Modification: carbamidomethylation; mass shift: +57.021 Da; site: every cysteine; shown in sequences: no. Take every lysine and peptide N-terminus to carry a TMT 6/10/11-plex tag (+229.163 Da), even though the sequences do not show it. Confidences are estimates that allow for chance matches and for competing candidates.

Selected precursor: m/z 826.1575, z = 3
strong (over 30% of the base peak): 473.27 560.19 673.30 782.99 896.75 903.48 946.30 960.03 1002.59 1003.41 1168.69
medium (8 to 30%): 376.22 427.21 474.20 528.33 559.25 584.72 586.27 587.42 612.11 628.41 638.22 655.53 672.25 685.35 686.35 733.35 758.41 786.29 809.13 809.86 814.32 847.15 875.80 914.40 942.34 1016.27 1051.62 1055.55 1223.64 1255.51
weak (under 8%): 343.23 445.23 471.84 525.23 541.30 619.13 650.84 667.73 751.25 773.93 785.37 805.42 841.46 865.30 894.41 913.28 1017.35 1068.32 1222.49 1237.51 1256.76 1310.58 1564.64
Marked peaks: y1 +K at 376.22 | y2 +P at 473.27 | y3 +L at 586.27 | y6 +GVV at 841.46 | y10 2+ at 638.22 | b10 2+ at 650.84 | b12 +YT at 1564.64 | b12 2+ at 782.99 | b14 2+ +AG at 847.15 | b16 2+ +VV at 946.30 | y7-H2O at 894.41 | b12-H2O 2+ at 773.93 | a3 at 528.33 | y4 or b4 at 685.35 | y15 2+ or b15 2+ at 896.75 | b7 or b17 2+ at 1002.59 | y2 isotope at 474.20 | y3 isotope at 587.42
Proposed peptide: VNLEGIFQAVYTAGVVLPK (confidence 0.98)
Calculated monoisotopic mass: 2475.4507 Da | Share of listed intensity explained: 42% | Bonds covered: 8 of 18 | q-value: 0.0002 | Source protein: Glycylpeptide N-tetradecanoyltransferase 2 (Nmt2, O70311) | Position in protein: 304-322 | Taxon: Mus musculus | Observed mass: 2475.451 Da

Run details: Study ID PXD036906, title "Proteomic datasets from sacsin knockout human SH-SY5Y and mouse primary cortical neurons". The sample was sourced from Mus musculus. Proteolysis: trypsin. Fragmented using CID. Expect fragment mass errors of up to 0.5 m/z.